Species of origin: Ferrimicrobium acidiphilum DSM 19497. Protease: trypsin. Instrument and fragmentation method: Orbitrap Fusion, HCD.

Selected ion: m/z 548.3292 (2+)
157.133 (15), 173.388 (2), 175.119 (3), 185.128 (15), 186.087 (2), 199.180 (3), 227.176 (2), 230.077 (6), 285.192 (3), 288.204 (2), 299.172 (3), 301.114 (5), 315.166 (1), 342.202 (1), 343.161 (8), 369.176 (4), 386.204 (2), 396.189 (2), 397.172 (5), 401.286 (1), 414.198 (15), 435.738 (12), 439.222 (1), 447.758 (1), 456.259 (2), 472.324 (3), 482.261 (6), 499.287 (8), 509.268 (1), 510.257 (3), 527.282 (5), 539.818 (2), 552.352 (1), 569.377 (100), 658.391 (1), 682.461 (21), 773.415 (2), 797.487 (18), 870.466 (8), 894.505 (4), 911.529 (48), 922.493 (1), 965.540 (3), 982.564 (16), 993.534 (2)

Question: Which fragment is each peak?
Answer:
y1: 175.119
y2: 288.204
y3: 401.286
y4: 472.324
y5: 569.377
y5++: 285.192
y6: 682.461
y7: 797.487
y8: 911.529
y9: 982.564
b2: 185.128
b3: 299.172
b4: 414.198
b5: 527.282
y5-NH3: 552.352
y8-NH3: 894.505
y8-NH3++: 447.758
y9-NH3: 965.540
b4-H2O: 396.189
b4-NH3: 397.172
b5-H2O: 509.268
b5-NH3: 510.257
a2: 157.133
a4: 386.204
a5: 499.287
p-NH3++: 539.818
internal AN: 186.087
internal LI-CO: 199.180
internal LI: 227.176
internal ND: 230.077
internal AND: 301.114
internal NDL: 343.161

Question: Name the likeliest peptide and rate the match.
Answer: LANDLPALIR (secure)